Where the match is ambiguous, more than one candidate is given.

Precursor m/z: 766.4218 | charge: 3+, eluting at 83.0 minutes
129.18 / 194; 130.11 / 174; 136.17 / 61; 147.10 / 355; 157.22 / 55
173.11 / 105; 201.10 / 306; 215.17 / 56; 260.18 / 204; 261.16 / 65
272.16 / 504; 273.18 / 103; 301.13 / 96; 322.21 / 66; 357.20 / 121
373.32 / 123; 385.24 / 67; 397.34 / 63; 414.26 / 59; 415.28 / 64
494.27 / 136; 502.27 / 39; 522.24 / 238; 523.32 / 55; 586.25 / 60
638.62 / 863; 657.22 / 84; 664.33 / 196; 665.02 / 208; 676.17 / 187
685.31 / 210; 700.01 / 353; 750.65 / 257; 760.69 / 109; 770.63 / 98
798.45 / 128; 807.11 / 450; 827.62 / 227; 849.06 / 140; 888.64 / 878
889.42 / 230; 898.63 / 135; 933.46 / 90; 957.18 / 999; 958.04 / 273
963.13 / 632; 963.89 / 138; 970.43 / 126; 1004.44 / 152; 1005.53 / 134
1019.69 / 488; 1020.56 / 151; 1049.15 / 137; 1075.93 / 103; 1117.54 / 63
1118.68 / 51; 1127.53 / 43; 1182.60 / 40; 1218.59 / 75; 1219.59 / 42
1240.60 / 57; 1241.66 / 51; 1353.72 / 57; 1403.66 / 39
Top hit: AEAIHYIGDLVQRTEVELLK
Confidence: 0.99
Other possibilities: none
Mods: none; Elemental formula: C103H169N27O32; Calculated mass: 2296.2427 Da; Error: +0.4 ppm; Share of listed intensity explained: 75%
Explained peaks: 147.10: y1 | 260.18: y2 | 373.32: y3 | 502.27: y4 | 301.13: y5(2+) | 664.33: y11(2+) | 750.65: y13(2+) | 807.11: y14(2+) | 888.64: y15(2+) | 957.18: y16(2+) | 638.62: y16(3+) | 676.17: y17(3+) | 1049.15: y18(2+) | 700.01: y18(3+) | 201.10: b2 | 272.16: b3 | 385.24: b4 | 522.24: b5 | 685.31: b6 | 798.45: b7 | 970.43: b9 | 1182.60: b11 | 849.06: b15(2+) | 898.63: b16(2+) | 963.13: b17(2+) | 1019.69: b18(2+) | 1075.93: b19(2+) | 129.18: y1-H2O | 173.11: a2 | 357.20: a4 | 494.27: a5 or y8(2+) | 760.69: parent-H2O(3+) | 136.17: imm Y | 523.32: b5 13C

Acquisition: The protease used was trypsin. Fragmentation was carried out by HCD, with Orbitrap Fusion as the instrument. Low-resolution MS/MS; allow 0.5 m/z on fragment masses.